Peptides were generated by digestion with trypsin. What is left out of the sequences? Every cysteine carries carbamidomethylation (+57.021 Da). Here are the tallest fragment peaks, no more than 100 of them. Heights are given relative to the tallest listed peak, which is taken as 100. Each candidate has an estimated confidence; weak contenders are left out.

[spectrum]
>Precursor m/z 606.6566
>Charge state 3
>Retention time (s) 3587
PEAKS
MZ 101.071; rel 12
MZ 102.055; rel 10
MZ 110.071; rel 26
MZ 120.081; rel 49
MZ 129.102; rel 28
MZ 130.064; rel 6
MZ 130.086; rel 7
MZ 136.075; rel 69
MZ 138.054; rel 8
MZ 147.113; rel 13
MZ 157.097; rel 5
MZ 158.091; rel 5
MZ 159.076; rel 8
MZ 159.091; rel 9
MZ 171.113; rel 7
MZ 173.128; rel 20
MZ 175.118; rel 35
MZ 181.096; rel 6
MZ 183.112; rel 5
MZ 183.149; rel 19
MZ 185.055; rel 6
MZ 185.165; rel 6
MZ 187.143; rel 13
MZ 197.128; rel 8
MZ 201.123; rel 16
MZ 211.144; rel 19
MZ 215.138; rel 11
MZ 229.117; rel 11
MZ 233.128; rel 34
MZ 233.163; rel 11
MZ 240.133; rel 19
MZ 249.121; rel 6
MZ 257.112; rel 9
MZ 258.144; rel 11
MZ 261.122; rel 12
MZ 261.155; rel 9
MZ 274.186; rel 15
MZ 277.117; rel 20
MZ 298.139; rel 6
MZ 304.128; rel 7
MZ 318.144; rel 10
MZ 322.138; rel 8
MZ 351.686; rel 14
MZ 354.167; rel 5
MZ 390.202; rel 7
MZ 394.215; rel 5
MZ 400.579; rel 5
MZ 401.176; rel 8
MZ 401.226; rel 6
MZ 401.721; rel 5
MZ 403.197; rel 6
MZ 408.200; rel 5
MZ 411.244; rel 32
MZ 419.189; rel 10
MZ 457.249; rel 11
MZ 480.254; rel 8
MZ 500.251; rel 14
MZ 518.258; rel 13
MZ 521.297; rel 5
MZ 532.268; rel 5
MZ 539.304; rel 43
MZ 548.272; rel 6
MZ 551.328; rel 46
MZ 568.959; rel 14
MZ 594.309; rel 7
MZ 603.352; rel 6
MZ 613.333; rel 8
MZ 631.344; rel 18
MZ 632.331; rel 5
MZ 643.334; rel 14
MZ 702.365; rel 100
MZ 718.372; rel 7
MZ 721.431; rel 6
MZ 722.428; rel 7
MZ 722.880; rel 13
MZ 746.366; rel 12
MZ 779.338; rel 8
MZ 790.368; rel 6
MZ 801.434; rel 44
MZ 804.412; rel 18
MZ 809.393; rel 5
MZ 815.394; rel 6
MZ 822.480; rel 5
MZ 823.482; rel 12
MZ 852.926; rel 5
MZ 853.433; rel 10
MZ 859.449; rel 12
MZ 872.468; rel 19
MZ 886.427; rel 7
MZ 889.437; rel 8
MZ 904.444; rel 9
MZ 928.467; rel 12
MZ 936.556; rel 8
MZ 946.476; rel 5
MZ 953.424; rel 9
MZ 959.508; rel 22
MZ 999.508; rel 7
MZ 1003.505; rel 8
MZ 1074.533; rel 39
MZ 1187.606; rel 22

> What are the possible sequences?
IPYGTVLDSAVYQHVR
Confidence: 0.99

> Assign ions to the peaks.
| m/z | ion |
|---|---|
| 702.37 | y5 |
| 136.08 | immonium Y |
| 801.43 | y6 |
| 539.30 | y4 |
| 1074.53 | y9 |
| 175.12 | y1 |
| 233.13 | int PY-CO |
| 411.24 | y3 |
| 110.07 | immonium H |
| 959.51 | y8 |
| 1187.61 | y10 |
| 173.13 | int TV-CO |
| 183.15 | a2 |
| 240.13 | int GTV-H2O |
| 872.47 | y7 |
| 211.14 | b2 |
| 804.41 | y14++ |
| 631.34 | b6 |
| 201.12 | int TV |
| 274.19 | y2 |
| 351.69 | y5++ |
| 568.96 | y15+++ |
| 722.88 | y13++ |
| 518.26 | int PYGTV |
| 928.47 | b9-H2O |
| 101.07 | immonium Q |
| 859.45 | b8 |
| 261.12 | int PY |
| 229.12 | int LD |
| 258.14 | int GTV |
| 419.19 | int PYGT |
| 853.43 | y15++ isotope |
| 318.14 | int PYG |
| 322.14 | int YGT |
| 159.08 | int GT |
| 480.25 | y8++ |
| 613.33 | b6-H2O |
| 594.31 | y10++ |
| 304.13 | int YGT-H2O |
| 999.51 | b10-H2O |
| 171.11 | int AV |
| 603.35 | a6 |
| 401.23 | y6++ |
| 401.72 | y6++ isotope |
| 183.11 | int TV-H2O |
| 394.22 | y3-NH3 |
| 532.27 | b5 |
| 946.48 | b9 |
| 158.09 | y1-NH3 |
| 852.93 | y15++ |
| 521.30 | y4-H2O |